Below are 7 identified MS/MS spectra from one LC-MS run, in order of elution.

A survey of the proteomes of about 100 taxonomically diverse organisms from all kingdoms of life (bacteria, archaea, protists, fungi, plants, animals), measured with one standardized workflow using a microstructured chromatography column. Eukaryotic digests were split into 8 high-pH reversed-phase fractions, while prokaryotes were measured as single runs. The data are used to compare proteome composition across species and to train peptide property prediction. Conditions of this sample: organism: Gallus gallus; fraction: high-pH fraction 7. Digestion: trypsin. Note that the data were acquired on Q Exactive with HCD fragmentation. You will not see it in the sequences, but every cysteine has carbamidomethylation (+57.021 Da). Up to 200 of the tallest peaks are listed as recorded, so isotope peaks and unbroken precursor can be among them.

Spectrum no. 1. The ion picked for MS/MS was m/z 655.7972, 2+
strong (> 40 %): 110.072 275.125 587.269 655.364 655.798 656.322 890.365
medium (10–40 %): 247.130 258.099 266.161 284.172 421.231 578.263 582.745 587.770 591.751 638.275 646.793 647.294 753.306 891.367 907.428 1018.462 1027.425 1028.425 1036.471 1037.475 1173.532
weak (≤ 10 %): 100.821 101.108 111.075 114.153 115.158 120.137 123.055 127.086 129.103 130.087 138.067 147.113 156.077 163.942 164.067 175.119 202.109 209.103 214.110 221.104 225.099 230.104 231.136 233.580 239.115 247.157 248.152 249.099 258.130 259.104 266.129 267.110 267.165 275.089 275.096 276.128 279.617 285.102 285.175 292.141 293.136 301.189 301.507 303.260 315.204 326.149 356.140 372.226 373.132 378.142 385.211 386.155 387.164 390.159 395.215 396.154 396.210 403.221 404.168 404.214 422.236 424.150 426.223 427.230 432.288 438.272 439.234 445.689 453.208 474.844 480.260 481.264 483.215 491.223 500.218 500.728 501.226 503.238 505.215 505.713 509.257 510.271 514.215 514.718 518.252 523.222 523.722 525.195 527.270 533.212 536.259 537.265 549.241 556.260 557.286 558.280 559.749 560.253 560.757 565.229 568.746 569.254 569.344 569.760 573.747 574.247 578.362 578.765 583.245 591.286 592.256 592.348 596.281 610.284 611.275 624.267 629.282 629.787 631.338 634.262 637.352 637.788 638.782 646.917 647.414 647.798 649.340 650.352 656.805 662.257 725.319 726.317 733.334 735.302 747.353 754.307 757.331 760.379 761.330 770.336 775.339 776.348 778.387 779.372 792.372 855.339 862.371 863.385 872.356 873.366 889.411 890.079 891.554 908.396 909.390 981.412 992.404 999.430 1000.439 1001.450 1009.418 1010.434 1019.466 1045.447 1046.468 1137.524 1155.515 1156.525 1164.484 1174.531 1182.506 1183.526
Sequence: HHEEEIDHHK
Posterior probability: 99%
Intensity explained: 69% | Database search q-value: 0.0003 | Precursor neutral mass: 1309.580 Da
Assignments:
| m/z | ion |
|---|---|
| 101.108 | imm(K) |
| 110.072 | imm(H) |
| 111.075 | imm(H) 13C |
| 129.103 | y1-18 |
| 130.087 | y1-17 |
| 147.113 | y1 |
| 239.115 | internal-HE-28 |
| 247.130 | a2 |
| 249.099 | internal-HE-18 |
| 266.161 | y2-18 |
| 267.110 | internal-HE |
| 267.165 | y2-18 13C |
| 275.125 | b2 |
| 276.128 | b2 13C |
| 284.172 | y2 |
| 285.175 | y2 13C |
| 378.142 | internal-HEE-18 |
| 386.155 | b3-18 |
| 396.154 | internal-HEE |
| 403.221 | y3-18 |
| 404.168 | b3 |
| 421.231 | y3 |
| 422.236 | y3 13C |
| 445.689 | b7^2 |
| 503.238 | internal-IDHH |
| 505.215 | b8-18^2 |
| 505.713 | b8-18^2 13C |
| 514.215 | b8^2 |
| 514.718 | b8^2 13C |
| 518.252 | y4-18 |
| 525.195 | internal-HEEE |
| 533.212 | b4 |
| 536.259 | y4 |
| 537.265 | y4 13C |
| 578.263 | y9-18^2 |
| 578.765 | y9-18^2 13C |
| 582.745 | b9^2 |
| 583.245 | b9^2 13C |
| 587.269 | y9^2 |
| 587.770 | y9^2 13C |
| 631.338 | y5-18 |
| 634.262 | a5 |
| 646.793 | prec-18^2 |
| 647.294 | prec-18^2 13C |
| 647.798 | prec-18^2 13C2 |
| 649.340 | y5 |
| 655.798 | prec^2 |
| 662.257 | b5 |
| 757.331 | b6-18 |
| 760.379 | y6-18 |
| 775.339 | b6 |
| 776.348 | b6 13C |
| 778.387 | y6 |
| 862.371 | a7 |
| 872.356 | b7-18 |
| 873.366 | b7-18 13C |
| 889.411 | y7-18 |
| 890.365 | b7 |
| 891.367 | b7 13C |
| 907.428 | y7 |
| 999.430 | a8 |
| 1000.439 | a8 13C |
| 1001.450 | a8 13C2 |
| 1009.418 | b8-18 |
| 1018.462 | y8-18 |
| 1019.466 | y8-18 13C |
| 1027.425 | b8 |
| 1028.425 | b8 13C |
| 1036.471 | y8 |
| 1037.475 | y8 13C |
| 1155.515 | y9-18 |
| 1156.525 | y9-18 13C |
| 1164.484 | b9 |
| 1173.532 | y9 |
| 1174.531 | y9 13C |

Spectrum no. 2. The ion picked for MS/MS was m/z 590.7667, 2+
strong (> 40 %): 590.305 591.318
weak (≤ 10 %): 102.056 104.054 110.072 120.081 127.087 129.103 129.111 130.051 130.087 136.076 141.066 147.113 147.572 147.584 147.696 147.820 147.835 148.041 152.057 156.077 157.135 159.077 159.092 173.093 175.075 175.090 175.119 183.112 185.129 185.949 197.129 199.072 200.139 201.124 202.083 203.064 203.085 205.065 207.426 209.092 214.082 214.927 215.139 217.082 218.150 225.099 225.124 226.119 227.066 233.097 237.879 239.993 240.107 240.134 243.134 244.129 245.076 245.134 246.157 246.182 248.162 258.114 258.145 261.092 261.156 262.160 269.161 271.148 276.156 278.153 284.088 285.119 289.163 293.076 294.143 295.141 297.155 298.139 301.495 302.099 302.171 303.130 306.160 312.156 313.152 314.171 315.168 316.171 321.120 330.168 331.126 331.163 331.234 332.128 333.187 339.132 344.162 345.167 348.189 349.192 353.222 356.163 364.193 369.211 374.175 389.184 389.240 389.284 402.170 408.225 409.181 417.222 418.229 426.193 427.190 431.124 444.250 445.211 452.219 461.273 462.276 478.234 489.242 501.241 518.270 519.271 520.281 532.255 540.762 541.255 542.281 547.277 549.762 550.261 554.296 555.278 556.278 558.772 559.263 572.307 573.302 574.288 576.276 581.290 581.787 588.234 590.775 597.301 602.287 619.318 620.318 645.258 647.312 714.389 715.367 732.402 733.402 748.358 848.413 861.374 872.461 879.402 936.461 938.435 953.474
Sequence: EDGM[Oxidation]LTTQNR
Posterior probability: 90%
Intensity explained: 8% | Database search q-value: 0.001 | Organism: Gallus gallus | Precursor neutral mass: 1179.519 Da
Assignments:
| m/z | ion |
|---|---|
| 102.056 | a1 |
| 104.054 | imm(M) |
| 175.119 | y1 |
| 217.082 | a2 |
| 227.066 | b2-18 |
| 245.076 | b2 |
| 284.088 | b3-18 |
| 289.163 | y2 |
| 302.099 | b3 |
| 417.222 | y3 |
| 431.124 | b4-18 |
| 501.241 | y4-17 |
| 518.270 | y4 |
| 519.271 | y4 13C |
| 558.772 | prec-64^2 |
| 602.287 | y5-17 |
| 619.318 | y5 |
| 620.318 | y5 13C |
| 645.258 | b6-18 |
| 714.389 | y6-18 |
| 732.402 | y6 |
| 733.402 | y6 13C |
| 872.461 | y8-64 |
| 936.461 | y8 |

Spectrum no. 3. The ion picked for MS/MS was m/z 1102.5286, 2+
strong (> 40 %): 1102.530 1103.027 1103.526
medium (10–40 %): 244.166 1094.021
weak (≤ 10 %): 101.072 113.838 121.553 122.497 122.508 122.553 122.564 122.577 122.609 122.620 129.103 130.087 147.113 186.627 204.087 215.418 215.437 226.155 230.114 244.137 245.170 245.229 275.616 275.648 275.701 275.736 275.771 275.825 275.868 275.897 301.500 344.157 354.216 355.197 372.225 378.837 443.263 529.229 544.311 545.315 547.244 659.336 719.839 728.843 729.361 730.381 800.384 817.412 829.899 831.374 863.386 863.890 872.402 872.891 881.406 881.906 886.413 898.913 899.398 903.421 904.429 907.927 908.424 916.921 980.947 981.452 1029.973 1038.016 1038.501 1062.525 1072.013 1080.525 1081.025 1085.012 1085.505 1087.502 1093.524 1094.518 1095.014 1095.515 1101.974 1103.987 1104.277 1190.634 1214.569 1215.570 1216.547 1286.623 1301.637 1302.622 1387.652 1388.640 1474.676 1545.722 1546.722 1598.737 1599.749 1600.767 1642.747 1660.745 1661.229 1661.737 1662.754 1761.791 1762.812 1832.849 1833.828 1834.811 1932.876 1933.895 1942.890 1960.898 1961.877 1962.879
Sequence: ETTSQAERPSQATSADTAQPK
Posterior probability: 99%
Intensity explained: 84% | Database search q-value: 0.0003 | Precursor neutral mass: 2203.043 Da
Assignments:
| m/z | ion |
|---|---|
| 101.072 | imm(Q) |
| 129.103 | y1-18 |
| 130.087 | y1-17 |
| 147.113 | y1 |
| 226.155 | y2-18 |
| 244.166 | y2 |
| 245.170 | y2 13C |
| 354.216 | y3-18 |
| 355.197 | y3-17 |
| 372.225 | y3 |
| 443.263 | y4 |
| 529.229 | b5-18 |
| 544.311 | y5 |
| 545.315 | y5 13C |
| 547.244 | b5 |
| 659.336 | y6 |
| 728.843 | b14-18^2 |
| 729.361 | y14^2 |
| 730.381 | y7 |
| 800.384 | y8-17 |
| 817.412 | y8 |
| 872.402 | b17-18^2 |
| 872.891 | b17-17^2 |
| 881.406 | b17^2 |
| 881.906 | b17^2 13C |
| 903.421 | b8 |
| 904.429 | b8 13C |
| 907.927 | b18-18^2 |
| 908.424 | b18-17^2 |
| 916.921 | b18^2 |
| 980.947 | b19^2 |
| 981.452 | b19^2 13C |
| 1038.016 | y20^2 |
| 1087.502 | b10 |
| 1093.524 | prec-18^2 |
| 1094.021 | prec-17^2 |
| 1094.518 | prec-17^2 13C |
| 1095.014 | prec-17^2 13C2 |
| 1095.515 | prec-17^2 13C3 |
| 1102.530 | prec^2 |
| 1103.027 | prec^2 13C |
| 1103.526 | prec^2 13C2 |
| 1215.570 | b11 |
| 1286.623 | b12 |
| 1301.637 | y13 |
| 1387.652 | b13 |
| 1474.676 | b14 |
| 1545.722 | b15 |
| 1546.722 | b15 13C |
| 1642.747 | b16-18 |
| 1660.745 | b16 |
| 1661.737 | b16 13C |
| 1662.754 | b16 13C2 |
| 1761.791 | b17 |
| 1832.849 | b18 |
| 1942.890 | b19-18 |
| 1960.898 | b19 |

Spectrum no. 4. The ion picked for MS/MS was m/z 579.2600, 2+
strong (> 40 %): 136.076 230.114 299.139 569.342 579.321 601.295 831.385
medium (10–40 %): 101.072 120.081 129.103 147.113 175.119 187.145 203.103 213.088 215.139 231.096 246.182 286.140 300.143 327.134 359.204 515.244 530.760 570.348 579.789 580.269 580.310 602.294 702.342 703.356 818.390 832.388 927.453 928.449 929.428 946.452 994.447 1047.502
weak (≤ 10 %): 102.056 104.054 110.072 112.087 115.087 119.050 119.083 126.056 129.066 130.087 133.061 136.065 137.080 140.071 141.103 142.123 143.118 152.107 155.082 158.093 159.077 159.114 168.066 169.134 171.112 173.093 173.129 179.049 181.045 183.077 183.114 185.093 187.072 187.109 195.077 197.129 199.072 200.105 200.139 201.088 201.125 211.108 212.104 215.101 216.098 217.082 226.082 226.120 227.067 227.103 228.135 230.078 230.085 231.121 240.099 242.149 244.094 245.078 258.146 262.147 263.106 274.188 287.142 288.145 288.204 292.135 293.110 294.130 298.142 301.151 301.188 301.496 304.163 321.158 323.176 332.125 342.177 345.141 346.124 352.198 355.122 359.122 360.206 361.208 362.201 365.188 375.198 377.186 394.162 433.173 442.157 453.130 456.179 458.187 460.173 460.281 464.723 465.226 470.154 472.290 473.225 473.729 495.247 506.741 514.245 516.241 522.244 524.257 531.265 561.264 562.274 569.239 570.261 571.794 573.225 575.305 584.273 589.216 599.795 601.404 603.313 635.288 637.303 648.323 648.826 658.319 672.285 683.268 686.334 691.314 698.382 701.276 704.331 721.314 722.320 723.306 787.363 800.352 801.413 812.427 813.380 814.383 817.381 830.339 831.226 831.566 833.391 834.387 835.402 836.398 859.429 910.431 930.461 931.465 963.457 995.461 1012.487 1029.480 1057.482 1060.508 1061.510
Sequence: YYETPEAER
Posterior probability: 99%
Intensity explained: 31% | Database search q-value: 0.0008 | Organism: Gallus gallus | Precursor neutral mass: 1156.505 Da
Assignments:
| m/z | ion |
|---|---|
| 102.056 | imm(E) |
| 112.087 | imm(R-17) |
| 136.076 | imm(Y) |
| 137.080 | imm(Y) 13C |
| 158.093 | y1-17 |
| 175.119 | y1 |
| 298.142 | internal-PEA |
| 299.139 | a2 |
| 300.143 | a2 13C |
| 301.151 | y5^2 |
| 304.163 | y2 |
| 327.134 | b2 |
| 375.198 | y3 |
| 394.162 | internal-YET |
| 456.179 | b3 |
| 584.273 | y5-17 |
| 601.295 | y5 |
| 602.294 | y5 13C |
| 702.342 | y6 |
| 813.380 | y7-18 |
| 814.383 | y7-18 13C |
| 831.385 | y7 |
| 832.388 | y7 13C |
| 833.391 | y7 13C2 |
| 834.387 | y7 13C3 |
| 994.447 | y8 |

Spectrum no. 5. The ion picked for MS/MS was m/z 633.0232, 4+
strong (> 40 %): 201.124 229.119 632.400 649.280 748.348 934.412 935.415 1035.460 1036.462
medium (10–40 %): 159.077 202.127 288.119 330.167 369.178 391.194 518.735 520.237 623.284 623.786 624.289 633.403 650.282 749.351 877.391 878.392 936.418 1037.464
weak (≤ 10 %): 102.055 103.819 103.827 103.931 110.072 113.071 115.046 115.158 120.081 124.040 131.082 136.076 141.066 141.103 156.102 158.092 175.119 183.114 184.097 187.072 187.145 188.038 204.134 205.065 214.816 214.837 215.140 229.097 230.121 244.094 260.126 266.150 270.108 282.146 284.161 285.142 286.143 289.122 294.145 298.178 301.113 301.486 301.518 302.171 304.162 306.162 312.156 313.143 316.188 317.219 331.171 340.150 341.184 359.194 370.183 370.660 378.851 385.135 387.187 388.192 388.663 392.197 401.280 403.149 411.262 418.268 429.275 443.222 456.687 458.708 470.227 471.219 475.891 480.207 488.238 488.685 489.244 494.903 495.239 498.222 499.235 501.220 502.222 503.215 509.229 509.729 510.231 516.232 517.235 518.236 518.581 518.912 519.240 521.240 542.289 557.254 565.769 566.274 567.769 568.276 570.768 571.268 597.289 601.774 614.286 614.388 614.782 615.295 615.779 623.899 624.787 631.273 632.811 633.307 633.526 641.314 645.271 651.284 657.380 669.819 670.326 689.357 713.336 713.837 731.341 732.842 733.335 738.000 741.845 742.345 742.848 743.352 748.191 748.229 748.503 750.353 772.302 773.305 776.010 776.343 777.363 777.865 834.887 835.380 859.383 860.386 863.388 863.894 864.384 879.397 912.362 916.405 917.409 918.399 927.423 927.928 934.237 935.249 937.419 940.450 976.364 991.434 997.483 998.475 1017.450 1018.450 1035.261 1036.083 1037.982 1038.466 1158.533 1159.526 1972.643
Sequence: GM[Oxidation]GGHGYGAGDAGSGFHGGGHFVHMR
Posterior probability: 90%
Intensity explained: 9% | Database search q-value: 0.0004 | Precursor neutral mass: 2528.064 Da
Assignments:
| m/z | ion |
|---|---|
| 110.072 | imm(H) |
| 120.081 | imm(F) |
| 136.076 | imm(Y) |
| 141.066 | b2-64 |
| 158.092 | y1-17 |
| 175.119 | y1 |
| 205.065 | b2 |
| 306.162 | y2 |
| 378.851 | y10^3 |
| 443.222 | y3 |
| 475.891 | y13^3 |
| 488.685 | b11^2 |
| 494.903 | y14^3 |
| 495.239 | y14^3 13C |
| 518.581 | y15^3 |
| 518.912 | y15^3 13C |
| 542.289 | y4 |
| 567.769 | y10^2 |
| 568.276 | y10^2 13C |
| 641.314 | y11^2 |
| 669.819 | y12^2 |
| 670.326 | y12^2 13C |
| 689.357 | y5 |
| 713.336 | y13^2 |
| 713.837 | y13^2 13C |
| 732.842 | y14-18^2 |
| 733.335 | y14-17^2 |
| 741.845 | y14^2 |
| 742.345 | y14^2 13C |
| 742.848 | y14^2 13C2 |
| 743.352 | y14^2 13C3 |
| 777.363 | y15^2 |
| 777.865 | y15^2 13C |
| 834.887 | y16^2 |
| 863.388 | y17^2 |
| 863.894 | y17^2 13C |
| 912.362 | b11-64 |
| 927.423 | y19^2 |
| 927.928 | y19^2 13C |
| 940.450 | y8 |
| 976.364 | b11 |
| 997.483 | y9 |

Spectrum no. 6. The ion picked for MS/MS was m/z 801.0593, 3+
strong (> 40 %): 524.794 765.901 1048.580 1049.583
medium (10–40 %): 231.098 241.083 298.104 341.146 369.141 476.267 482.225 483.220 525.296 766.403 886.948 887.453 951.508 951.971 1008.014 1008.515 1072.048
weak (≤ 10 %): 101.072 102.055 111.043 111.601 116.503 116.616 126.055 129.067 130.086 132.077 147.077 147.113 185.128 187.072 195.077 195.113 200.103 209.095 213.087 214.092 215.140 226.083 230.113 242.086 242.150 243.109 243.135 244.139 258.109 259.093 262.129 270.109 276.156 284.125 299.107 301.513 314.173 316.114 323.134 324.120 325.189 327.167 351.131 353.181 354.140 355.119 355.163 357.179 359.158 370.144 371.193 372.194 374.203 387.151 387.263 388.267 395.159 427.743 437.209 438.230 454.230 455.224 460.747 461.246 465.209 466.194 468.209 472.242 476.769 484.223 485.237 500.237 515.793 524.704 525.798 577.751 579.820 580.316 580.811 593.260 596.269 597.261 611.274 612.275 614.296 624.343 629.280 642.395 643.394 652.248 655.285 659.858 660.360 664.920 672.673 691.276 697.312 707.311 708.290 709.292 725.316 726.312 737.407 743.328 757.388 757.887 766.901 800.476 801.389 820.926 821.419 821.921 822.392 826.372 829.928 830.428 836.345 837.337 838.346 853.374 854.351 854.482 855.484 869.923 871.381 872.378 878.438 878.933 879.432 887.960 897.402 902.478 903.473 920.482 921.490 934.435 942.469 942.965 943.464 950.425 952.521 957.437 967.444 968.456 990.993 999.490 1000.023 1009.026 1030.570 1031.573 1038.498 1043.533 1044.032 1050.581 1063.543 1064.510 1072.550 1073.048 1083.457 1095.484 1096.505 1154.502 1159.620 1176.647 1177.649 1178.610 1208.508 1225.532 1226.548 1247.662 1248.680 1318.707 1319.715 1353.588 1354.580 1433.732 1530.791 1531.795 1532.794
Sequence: EEGALENQPDAAQPPPDRPIEK
Posterior probability: 99%
Intensity explained: 81% | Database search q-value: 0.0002 | Organism: Gallus gallus | Precursor neutral mass: 2400.156 Da
Assignments:
| m/z | ion |
|---|---|
| 101.072 | imm(Q) |
| 102.055 | a1 |
| 129.067 | internal-GA |
| 130.086 | y1-17 |
| 147.113 | y1 |
| 185.128 | internal-AL |
| 187.072 | internal-EG |
| 195.113 | internal-PP |
| 200.103 | internal-AQ |
| 213.087 | internal-PD |
| 214.092 | internal-PD 13C |
| 215.140 | internal-LE-28 |
| 231.098 | a2 |
| 241.083 | b2-18 |
| 242.086 | b2-18 13C |
| 242.150 | internal-GAL |
| 243.109 | internal-NQ |
| 243.135 | internal-LE |
| 244.139 | internal-LE 13C |
| 258.109 | internal-EGA |
| 259.093 | b2 |
| 276.156 | y2 |
| 284.125 | internal-PDA |
| 298.104 | b3-18 |
| 299.107 | b3-18 13C |
| 314.173 | internal-ALE |
| 316.114 | b3 |
| 341.146 | internal-QPD |
| 355.163 | internal-PDAA |
| 357.179 | internal-LEN |
| 359.158 | a4 |
| 369.141 | b4-18 |
| 370.144 | b4-18 13C |
| 371.193 | internal-EGAL |
| 387.151 | b4 |
| 427.743 | y7^2 |
| 472.242 | a5 |
| 476.267 | y8^2 |
| 476.769 | y8^2 13C |
| 482.225 | b5-18 |
| 483.220 | internal-PDAAQ |
| 484.223 | internal-PDAAQ 13C |
| 485.237 | internal-LENQ |
| 500.237 | b5 |
| 515.793 | y9-18^2 |
| 524.794 | y9^2 |
| 525.296 | y9^2 13C |
| 525.798 | y9^2 13C2 |
| 579.820 | y10-18^2 |
| 580.316 | y10-17^2 |
| 611.274 | b6-18 |
| 612.275 | b6-18 13C |
| 624.343 | y11^2 |
| 629.280 | b6 |
| 642.395 | y5 |
| 643.394 | y5 13C |
| 659.858 | y12^2 |
| 660.360 | y12^2 13C |
| 725.316 | b7-18 |
| 726.312 | b7-18 13C |
| 743.328 | b7 |
| 757.388 | y14-17^2 |
| 757.887 | y14-17^2 13C |
| 765.901 | y14^2 |
| 766.403 | y14^2 13C |
| 766.901 | y14^2 13C2 |
| 820.926 | y15-18^2 |
| 821.419 | y15-17^2 |
| 821.921 | y15-17^2 13C |
| 829.928 | y15^2 |
| 830.428 | y15^2 13C |
| 853.374 | b8-18 |
| 854.351 | b8-17 |
| 854.482 | y7 |
| 855.484 | y7 13C |
| 871.381 | b8 |
| 872.378 | b8 13C |
| 878.438 | y16-17^2 |
| 878.933 | y16-17^2 13C |
| 879.432 | y16-17^2 13C2 |
| 886.948 | y16^2 |
| 887.453 | y16^2 13C |
| 887.960 | y16^2 13C2 |
| 942.469 | y17-18^2 |
| 942.965 | y17-17^2 |
| 943.464 | y17-17^2 13C |
| 950.425 | b9-18 |
| 999.490 | y18-17^2 |
| 1008.014 | y18^2 |
| 1008.515 | y18^2 13C |
| 1030.570 | y9-18 |
| 1043.533 | y19^2 |
| 1044.032 | y19^2 13C |
| 1048.580 | y9 |
| 1049.583 | y9 13C |
| 1050.581 | y9 13C2 |
| 1063.543 | y20-17^2 |
| 1072.048 | y20^2 |
| 1072.550 | y20^2 13C |
| 1073.048 | y20^2 13C2 |
| 1083.457 | b10 |
| 1154.502 | b11 |
| 1159.620 | y10-17 |
| 1176.647 | y10 |
| 1177.649 | y10 13C |
| 1208.508 | b12-17 |
| 1225.532 | b12 |
| 1247.662 | y11 |
| 1318.707 | y12 |
| 1319.715 | y12 13C |
| 1353.588 | b13 |
| 1433.732 | y13 |
| 1530.791 | y14 |
| 1531.795 | y14 13C |
| 1532.794 | y14 13C2 |

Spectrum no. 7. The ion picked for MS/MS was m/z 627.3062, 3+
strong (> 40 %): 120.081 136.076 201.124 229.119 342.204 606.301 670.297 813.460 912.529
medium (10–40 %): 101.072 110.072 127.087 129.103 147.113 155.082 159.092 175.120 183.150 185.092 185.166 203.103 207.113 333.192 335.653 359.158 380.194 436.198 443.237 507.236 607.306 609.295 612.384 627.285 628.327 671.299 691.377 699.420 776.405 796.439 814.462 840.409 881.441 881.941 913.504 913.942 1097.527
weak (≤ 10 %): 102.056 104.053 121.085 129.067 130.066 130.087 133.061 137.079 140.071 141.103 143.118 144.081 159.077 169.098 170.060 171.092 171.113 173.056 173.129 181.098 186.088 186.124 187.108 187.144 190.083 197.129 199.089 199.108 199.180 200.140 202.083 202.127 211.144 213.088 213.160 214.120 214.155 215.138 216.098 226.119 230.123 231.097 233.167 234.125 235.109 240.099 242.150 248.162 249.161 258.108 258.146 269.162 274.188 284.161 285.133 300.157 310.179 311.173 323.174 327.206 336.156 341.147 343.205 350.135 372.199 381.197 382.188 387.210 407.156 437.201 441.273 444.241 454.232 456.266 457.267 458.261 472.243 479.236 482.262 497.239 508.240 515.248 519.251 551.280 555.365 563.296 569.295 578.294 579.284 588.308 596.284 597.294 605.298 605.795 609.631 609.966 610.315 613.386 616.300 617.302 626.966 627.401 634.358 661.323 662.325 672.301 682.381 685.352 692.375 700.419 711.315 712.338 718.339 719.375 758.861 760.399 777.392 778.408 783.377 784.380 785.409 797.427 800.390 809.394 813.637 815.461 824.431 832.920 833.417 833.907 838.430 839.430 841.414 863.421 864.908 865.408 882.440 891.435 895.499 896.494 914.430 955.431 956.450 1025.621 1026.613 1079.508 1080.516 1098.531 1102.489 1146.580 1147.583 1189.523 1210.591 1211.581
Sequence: GPPQPTISFDGIYANM[Oxidation]R
Posterior probability: 99%
Intensity explained: 31% | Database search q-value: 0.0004 | Organism: Gallus gallus | Precursor neutral mass: 1878.897 Da
Assignments:
| m/z | ion |
|---|---|
| 101.072 | imm(Q) |
| 104.053 | imm(M) |
| 120.081 | imm(F) |
| 121.085 | imm(F) 13C |
| 127.087 | a2 |
| 136.076 | imm(Y) |
| 137.079 | imm(Y) 13C |
| 155.082 | b2 |
| 175.120 | y1 |
| 234.125 | b3-18 |
| 323.174 | internal-PPQ |
| 335.653 | y5^2 |
| 336.156 | y5^2 13C |
| 350.135 | internal-SFD |
| 372.199 | y3-64 |
| 380.194 | b4 |
| 381.197 | b4 13C |
| 407.156 | internal-SFDG |
| 436.198 | y3 |
| 437.201 | y3 13C |
| 443.237 | y4-64 |
| 444.241 | y4-64 13C |
| 507.236 | y4 |
| 508.240 | y4 13C |
| 578.294 | b6 |
| 606.301 | y5-64 |
| 607.306 | y5-64 13C |
| 634.358 | internal-PPQPTI |
| 661.323 | internal-PTISFD |
| 662.325 | internal-PTISFD 13C |
| 670.297 | y5 |
| 671.299 | y5 13C |
| 672.301 | y5 13C2 |
| 691.377 | b7 |
| 692.375 | b7 13C |
| 760.399 | b8-18 |
| 776.405 | y7-64 |
| 778.408 | b8 |
| 783.377 | y6 |
| 784.380 | y6 13C |
| 840.409 | y7 |
| 841.414 | y7 13C |
| 863.421 | y15^2 |
| 891.435 | y8-64 |
| 955.431 | y8 |
| 1079.508 | b11-18 |
| 1080.516 | b11-18 13C |
| 1097.527 | b11 |
| 1098.531 | b11 13C |
| 1102.489 | y9 |
| 1189.523 | y10 |
Probable second peptide in the scan: TEQLPLPPFHHPM[Oxidation]LQQDSFTK/4 at m/z 627.57, with y1 147.113, b2 231.097, y2 248.162, b3 359.158, b4 472.243, y4 482.262, b5 569.295, b6 682.381